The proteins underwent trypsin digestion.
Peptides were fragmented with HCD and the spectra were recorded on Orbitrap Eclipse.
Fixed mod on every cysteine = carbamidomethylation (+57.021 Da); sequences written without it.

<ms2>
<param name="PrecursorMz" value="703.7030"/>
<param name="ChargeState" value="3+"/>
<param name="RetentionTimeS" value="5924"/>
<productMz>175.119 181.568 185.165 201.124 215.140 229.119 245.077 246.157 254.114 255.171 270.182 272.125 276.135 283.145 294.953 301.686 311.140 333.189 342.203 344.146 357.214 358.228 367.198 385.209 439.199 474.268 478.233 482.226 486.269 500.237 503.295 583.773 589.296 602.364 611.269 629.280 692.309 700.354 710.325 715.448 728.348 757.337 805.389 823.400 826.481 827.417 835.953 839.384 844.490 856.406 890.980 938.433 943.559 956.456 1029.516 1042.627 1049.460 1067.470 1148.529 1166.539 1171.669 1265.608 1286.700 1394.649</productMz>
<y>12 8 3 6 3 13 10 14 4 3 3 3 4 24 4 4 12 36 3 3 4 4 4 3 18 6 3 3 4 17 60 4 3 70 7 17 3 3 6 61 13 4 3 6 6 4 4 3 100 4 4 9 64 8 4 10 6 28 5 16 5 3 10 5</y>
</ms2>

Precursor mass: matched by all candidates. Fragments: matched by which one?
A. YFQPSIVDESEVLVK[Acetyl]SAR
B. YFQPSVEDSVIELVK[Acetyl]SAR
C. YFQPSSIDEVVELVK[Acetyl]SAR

YFQPSSIDEVVELVK[Acetyl]SAR, candidate C. Ion matches (b and y): 14 for A, 14 for B and 22 for C.

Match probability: 99%
Peak labels:
- y1, 175.119
- y2, 246.157
- y3, 333.189
- y4, 503.295
- y5, 602.364
- y5²⁺, 301.686
- y6, 715.448
- y6²⁺, 358.228
- y7, 844.490
- y8, 943.559
- y9, 1042.627
- y10, 1171.669
- y11, 1286.700
- y15²⁺, 835.953
- b2, 311.140
- b3, 439.199
- b7, 823.400
- b8, 938.433
- b9, 1067.470
- b10, 1166.539
- b11, 1265.608
- b12, 1394.649
- y4-NH3, 486.269
- y7-H2O, 826.481
- y16-H2O²⁺, 890.980
- b6-H2O, 692.309
- b7-H2O, 805.389
- b9-H2O, 1049.460
- b10-H2O, 1148.529
- a2, 283.145
- internal SI, 201.124
- internal ID, 229.119
- internal DE, 245.077
- internal PSS-H2O, 254.114
- internal VK[Acetyl], 270.182
- internal PSS, 272.125
- internal FQ, 276.135
- internal VEL, 342.203
- internal DEV, 344.146
- internal VK[Acetyl]S, 357.214
- internal PSSI, 385.209
- internal PSSID, 500.237
- internal PSSIDE, 629.280